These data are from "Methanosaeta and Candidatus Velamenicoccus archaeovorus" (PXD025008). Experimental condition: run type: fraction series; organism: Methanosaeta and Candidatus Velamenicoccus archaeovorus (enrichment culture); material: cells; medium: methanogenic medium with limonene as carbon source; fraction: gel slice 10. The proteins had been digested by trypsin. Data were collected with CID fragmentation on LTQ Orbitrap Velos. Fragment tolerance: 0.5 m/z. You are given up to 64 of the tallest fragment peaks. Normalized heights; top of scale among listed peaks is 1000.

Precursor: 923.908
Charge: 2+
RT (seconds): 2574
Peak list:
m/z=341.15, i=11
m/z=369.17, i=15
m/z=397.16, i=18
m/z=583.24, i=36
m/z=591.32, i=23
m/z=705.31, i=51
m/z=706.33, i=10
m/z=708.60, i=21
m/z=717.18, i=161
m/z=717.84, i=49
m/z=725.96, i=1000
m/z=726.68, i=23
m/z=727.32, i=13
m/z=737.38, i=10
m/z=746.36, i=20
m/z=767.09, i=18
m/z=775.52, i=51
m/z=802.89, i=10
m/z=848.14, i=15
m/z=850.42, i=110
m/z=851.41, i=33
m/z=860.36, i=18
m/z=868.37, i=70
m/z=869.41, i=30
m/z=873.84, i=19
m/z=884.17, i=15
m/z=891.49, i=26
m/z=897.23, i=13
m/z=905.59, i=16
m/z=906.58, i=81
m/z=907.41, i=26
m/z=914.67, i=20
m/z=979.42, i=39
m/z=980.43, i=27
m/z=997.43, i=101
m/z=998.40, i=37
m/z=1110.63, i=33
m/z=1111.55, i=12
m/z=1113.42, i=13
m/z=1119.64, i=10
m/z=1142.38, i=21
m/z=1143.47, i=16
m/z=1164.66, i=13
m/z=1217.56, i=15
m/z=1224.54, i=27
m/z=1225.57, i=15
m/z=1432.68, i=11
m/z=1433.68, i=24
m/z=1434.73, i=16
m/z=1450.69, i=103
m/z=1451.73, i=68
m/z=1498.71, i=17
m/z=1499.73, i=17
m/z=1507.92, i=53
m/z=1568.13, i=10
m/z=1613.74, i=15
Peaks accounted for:
591.32 → y(6)
705.31 → y(7) +N
997.43 → y(9) +EY
1110.63 → y(10) +L
1224.54 → y(11) +N
1450.69 → y(13) +PE
725.96 → y(13)^2
775.52 → y(14)^2 +V
850.42 → b(8)
1142.38 → b(10) +EY
1433.68 → y(13)-NH3
717.18 → y(13)-H2O^2 or y(13)-NH3^2
706.33 → y(7) isotope
998.40 → y(9) isotope
1111.55 → y(10) isotope
1143.47 → b(10) isotope
1225.57 → y(11) isotope
1434.73 → y(13)-NH3 isotope
1451.73 → y(13) isotope
Leading candidate: [Gln->pyro-Glu]-QGEVPENLEYNGNADSK - 99%
Explained intensity: 68%
Backbone bonds with an ion: 7 of 16
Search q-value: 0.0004
Observed mass: 1845.801 Da
Stretches of unproven order: Q1-E3, P5-E6, E9-Y10, G12-K17